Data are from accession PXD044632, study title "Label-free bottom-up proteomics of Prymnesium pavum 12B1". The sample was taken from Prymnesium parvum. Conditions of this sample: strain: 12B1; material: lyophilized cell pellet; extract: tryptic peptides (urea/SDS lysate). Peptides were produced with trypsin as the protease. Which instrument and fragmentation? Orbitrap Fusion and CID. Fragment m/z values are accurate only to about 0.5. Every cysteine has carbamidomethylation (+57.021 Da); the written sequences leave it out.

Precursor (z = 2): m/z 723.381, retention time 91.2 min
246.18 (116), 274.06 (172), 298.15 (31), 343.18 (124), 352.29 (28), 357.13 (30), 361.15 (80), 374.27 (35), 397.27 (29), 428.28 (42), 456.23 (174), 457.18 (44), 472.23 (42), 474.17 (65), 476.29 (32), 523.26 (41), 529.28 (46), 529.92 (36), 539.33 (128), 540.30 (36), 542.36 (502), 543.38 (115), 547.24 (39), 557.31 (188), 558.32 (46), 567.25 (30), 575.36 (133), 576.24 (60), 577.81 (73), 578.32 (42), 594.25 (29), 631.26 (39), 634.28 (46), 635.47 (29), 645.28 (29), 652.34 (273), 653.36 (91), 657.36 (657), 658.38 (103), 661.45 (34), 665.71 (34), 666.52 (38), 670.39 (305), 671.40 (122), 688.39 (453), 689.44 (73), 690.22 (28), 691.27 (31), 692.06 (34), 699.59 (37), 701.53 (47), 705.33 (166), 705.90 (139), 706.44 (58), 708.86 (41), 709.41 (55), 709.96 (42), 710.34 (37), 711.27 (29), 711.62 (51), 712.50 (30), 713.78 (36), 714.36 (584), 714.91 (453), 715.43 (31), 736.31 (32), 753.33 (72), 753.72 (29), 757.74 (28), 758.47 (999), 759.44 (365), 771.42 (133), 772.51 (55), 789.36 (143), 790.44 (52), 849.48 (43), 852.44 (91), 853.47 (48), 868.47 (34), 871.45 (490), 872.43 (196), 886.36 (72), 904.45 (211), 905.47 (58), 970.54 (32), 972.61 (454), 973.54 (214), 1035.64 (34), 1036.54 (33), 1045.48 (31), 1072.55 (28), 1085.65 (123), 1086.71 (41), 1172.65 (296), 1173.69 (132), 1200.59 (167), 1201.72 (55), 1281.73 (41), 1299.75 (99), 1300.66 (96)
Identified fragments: 246.18 is y2, 374.27 is y3, 542.36 is y5, 657.36 is y6, 758.47 is y7, 871.45 is y8, 972.61 is y9, 1085.65 is y10, 1172.65 is y11, 274.06 is b2, 361.15 is b3, 474.17 is b4, 575.36 is b5, 688.39 is b6, 789.36 is b7, 904.45 is b8, 1072.55 is b10, 1200.59 is b11, 1299.75 is b12, 428.28 is y4-NH3, 343.18 is b3-H2O, 456.23 is b4-H2O, 557.31 is b5-H2O, 670.39 is b6-H2O, 771.42 is b7-H2O, 886.36 is b8-H2O, 1281.73 is b12-H2O, 547.24 is a5, 714.36 is p-H2O^2, 457.18 is b4-H2O M+1, 543.38 is y5 M+1, 558.32 is b5-H2O M+1, 576.24 is b5 M+1, 658.38 is y6 M+1, 671.40 is b6-H2O M+1, 689.44 is b6 M+1, 759.44 is y7 M+1, 772.51 is b7-H2O M+1, 790.44 is b7 M+1, 872.43 is y8 M+1, 905.47 is b8 M+1, 973.54 is y9 M+1, 1086.71 is y10 M+1, 1173.69 is y11 M+1, 1201.72 is b11 M+1, 1300.66 is b12 M+1
Proposed sequence: SWSLTLTDPAQVK (confidence 0.99)
Modifications: none; Theoretical neutral mass: 1444.7562 Da; Intensity explained: 74%; Bond coverage: 10 of 12; Neutral mass: 1444.747 Da